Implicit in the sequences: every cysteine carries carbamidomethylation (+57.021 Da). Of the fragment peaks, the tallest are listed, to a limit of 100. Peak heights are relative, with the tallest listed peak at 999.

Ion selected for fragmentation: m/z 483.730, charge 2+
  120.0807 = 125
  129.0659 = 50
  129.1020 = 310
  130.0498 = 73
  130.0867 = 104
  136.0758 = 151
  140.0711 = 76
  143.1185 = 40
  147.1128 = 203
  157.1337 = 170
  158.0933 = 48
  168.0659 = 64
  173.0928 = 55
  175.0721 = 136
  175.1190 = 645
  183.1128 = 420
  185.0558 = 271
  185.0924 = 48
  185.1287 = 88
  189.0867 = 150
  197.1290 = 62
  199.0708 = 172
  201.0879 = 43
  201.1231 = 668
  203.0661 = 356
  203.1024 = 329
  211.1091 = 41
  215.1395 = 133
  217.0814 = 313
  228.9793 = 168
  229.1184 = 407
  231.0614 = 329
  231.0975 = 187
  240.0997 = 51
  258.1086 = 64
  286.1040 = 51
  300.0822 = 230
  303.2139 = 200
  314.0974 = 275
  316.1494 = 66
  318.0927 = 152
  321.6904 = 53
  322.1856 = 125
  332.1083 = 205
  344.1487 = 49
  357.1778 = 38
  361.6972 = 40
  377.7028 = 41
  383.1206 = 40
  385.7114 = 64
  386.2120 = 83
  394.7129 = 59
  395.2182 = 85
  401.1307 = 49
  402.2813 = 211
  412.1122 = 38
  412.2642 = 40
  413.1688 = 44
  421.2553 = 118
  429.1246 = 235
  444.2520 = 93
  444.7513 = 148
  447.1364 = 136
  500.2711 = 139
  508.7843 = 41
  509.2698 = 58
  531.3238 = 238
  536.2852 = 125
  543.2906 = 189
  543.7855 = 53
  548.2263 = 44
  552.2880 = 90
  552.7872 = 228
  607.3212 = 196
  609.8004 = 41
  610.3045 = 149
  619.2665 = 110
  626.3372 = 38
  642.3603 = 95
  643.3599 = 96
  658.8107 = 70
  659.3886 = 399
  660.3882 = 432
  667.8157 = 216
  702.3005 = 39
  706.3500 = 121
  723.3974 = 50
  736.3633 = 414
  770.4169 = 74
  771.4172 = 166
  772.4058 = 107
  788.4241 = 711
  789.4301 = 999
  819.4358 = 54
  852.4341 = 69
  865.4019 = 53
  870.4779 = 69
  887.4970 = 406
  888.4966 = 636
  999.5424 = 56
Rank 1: TEEADVFR
Certainty: 90%
Mods: none
Share of listed intensity explained: 15%
Bond coverage: 7 of 7
Order not fixed by the main ion series: none
Assignments: 120.0807 is Imm-F, 158.0933 is y1-17, 175.1190 is y1, 203.1024 is a2, 231.0975 is b2, 322.1856 is y2, 413.1688 is b4-18, 421.2553 is y3, 536.2852 is y4, 607.3212 is y5, 736.3633 is y6, 865.4019 is y7

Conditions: Sample conditions: organism: Metallosphaera javensis and Candidatus Micrarchaeota ARM-1; material: whole cells; treatment: co-culture with symbiont ARM-1. Peptides were produced with trypsin as the protease. The measurements used Orbitrap Exploris 480 as the mass spectrometer and HCD for fragmentation.